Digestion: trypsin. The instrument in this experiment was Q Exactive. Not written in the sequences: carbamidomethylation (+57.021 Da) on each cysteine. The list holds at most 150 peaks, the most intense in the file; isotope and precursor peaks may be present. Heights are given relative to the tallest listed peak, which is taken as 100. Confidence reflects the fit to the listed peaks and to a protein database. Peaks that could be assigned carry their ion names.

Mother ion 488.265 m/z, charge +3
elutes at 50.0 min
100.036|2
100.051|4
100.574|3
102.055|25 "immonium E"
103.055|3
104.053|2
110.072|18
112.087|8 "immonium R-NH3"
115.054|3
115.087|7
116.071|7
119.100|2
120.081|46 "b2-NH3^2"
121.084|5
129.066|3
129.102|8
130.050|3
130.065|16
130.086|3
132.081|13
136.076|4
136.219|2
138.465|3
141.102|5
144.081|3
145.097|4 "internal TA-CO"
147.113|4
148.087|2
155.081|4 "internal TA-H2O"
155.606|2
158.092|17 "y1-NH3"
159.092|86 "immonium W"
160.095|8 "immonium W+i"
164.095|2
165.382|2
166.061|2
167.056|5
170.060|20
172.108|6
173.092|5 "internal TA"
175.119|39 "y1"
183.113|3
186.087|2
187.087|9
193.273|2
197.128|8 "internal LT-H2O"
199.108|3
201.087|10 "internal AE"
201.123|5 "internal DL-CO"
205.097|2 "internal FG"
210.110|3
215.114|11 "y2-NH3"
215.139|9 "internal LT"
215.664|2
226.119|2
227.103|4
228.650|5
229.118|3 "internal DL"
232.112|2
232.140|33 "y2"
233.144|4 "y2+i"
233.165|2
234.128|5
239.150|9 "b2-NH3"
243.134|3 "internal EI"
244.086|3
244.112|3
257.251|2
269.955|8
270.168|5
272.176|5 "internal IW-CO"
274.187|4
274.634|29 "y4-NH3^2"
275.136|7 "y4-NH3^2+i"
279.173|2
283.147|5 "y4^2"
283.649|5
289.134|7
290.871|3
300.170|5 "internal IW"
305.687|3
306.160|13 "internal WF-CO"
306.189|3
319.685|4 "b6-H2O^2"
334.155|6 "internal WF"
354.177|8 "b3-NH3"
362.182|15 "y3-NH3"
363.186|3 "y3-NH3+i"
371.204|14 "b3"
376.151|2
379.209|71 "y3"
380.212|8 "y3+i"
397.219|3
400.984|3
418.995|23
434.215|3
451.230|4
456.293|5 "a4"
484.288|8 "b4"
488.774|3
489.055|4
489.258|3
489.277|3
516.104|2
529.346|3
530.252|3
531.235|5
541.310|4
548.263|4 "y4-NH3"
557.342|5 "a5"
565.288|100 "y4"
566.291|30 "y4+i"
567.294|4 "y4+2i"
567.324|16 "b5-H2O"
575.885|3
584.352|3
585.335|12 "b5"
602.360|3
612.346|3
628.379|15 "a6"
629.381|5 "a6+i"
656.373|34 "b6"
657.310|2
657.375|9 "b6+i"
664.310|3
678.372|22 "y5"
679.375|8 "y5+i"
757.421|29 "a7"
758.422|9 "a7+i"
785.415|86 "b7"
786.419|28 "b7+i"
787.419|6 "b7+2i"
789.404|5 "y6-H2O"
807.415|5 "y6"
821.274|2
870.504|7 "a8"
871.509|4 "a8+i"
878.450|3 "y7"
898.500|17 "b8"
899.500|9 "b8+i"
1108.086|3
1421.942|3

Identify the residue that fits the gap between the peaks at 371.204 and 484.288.
The match is leucine or isoleucine (L/I): gap 113.084, residue mass 113.084.

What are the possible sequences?
VRDLTAEIWFGR
Conf.: high

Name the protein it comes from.
Xaa-Pro aminopeptidase (pepP, P15034), residues 81 to 92.

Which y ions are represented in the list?
y1, y2, y3, y4, y5, y6 and y7.

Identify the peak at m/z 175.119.
m/z 175.119 represents y1, namely the last residue (R), charge 1+.